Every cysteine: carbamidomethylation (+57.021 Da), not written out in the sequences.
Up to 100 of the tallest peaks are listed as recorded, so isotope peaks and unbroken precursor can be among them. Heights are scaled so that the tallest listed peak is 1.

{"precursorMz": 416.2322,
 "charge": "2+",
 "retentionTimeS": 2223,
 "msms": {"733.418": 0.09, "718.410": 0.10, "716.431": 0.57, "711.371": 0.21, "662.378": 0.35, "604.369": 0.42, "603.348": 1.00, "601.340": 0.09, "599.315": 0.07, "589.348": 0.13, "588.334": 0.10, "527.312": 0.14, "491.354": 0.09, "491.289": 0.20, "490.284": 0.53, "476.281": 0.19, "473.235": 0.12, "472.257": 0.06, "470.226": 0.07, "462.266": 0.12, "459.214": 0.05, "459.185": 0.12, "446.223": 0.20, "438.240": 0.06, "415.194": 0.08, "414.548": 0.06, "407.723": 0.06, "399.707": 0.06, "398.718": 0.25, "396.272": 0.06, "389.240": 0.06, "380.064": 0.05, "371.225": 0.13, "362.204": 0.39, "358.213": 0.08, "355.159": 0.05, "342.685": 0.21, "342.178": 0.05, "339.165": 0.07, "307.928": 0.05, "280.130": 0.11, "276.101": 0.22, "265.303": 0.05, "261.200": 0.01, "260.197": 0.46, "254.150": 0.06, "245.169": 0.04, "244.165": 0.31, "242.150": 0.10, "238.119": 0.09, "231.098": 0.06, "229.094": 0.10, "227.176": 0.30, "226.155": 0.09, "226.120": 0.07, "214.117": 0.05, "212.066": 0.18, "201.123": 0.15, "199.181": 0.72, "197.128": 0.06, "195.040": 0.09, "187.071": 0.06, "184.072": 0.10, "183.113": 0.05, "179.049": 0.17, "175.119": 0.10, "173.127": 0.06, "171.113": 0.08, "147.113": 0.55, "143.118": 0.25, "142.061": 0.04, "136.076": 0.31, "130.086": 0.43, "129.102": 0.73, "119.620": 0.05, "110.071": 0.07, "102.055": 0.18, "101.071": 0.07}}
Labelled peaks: y1 = 147.11 | y2 = 260.20 | y3 = 389.24 | y4 = 490.28 | b2 = 229.09 | b3 = 342.18 | y1-H2O = 129.10 | y1-NH3 = 130.09 | y3-H2O = 371.23 | b2-NH3 = 212.07 | prec-NH3++ = 407.72 | Imm-E = 102.06 | y2 isotope = 261.20 | y4 isotope = 491.29
Suggested sequence: NNLTELK (90%)
Modified residues: none
Calculated monoisotopic mass: 830.4498 Da
Mass error: +0.1 ppm
Intensity explained: 27%
Bond coverage: 5 of 6
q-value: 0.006

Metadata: Derived from Drosophila melanogaster. Sample conditions: strain: w1118; material: sperm from seminal vesicles; time: 7 days old; medium: cornmeal medium. The proteins had been digested by trypsin. MS instrument: Q Exactive.